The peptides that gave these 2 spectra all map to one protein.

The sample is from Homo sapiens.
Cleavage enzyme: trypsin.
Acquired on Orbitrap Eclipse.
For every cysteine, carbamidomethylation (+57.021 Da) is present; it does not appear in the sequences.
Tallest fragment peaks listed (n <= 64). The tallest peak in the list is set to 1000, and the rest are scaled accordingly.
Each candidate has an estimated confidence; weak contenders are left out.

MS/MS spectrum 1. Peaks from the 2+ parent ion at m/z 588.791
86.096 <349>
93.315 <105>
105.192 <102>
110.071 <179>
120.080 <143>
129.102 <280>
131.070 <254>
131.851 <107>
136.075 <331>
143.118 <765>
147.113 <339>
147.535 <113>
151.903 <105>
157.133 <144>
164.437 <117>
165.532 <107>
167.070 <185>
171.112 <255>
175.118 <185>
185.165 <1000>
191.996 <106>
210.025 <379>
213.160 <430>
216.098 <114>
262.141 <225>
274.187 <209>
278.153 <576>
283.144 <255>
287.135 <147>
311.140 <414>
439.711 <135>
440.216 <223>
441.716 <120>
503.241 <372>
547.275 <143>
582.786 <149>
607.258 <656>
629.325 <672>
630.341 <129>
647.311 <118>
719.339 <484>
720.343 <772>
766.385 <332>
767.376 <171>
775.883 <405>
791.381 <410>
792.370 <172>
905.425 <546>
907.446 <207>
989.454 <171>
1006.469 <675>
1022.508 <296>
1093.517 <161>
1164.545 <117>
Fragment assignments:
147.113 y1
262.141 y2
607.258 y5
720.343 y6
791.381 y7
905.425 y8
1006.469 y9
171.112 b2
129.102 y1-H2O
989.454 y9-NH3
440.216 b5-NH3
143.118 a2
287.135 int TNA
86.096 imm(L/I)
Best hit: GITNALSEEDK
Confidence: confident, 99%

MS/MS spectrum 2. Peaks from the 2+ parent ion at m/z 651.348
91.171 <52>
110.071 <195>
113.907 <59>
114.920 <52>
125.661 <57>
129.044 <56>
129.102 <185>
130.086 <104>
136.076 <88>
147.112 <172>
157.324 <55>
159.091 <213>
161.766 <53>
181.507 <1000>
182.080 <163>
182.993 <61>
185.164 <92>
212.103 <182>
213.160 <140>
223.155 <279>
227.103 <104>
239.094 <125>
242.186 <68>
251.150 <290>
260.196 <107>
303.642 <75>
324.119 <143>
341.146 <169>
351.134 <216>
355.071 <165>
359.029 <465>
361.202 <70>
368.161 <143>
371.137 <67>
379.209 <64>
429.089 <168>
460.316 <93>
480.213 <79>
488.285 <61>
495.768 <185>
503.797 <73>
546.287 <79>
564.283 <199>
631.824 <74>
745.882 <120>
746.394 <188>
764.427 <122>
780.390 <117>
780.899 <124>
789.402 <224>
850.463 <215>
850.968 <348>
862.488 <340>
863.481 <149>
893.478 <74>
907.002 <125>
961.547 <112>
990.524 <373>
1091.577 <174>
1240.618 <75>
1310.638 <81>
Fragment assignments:
182.080 y1
368.161 y2
564.283 y4
862.488 y7
961.547 y8
212.103 b2
341.146 b3
324.119 b3-NH3
480.213 b5-NH3
361.202 b7-NH3^2+
136.076 imm(Y)
159.091 imm(W)
Best hit: NPEVGLKPVWY
Confidence: confident, 99%

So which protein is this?
Bifunctional glutamate/proline--tRNA ligase (EPRS1, P07814).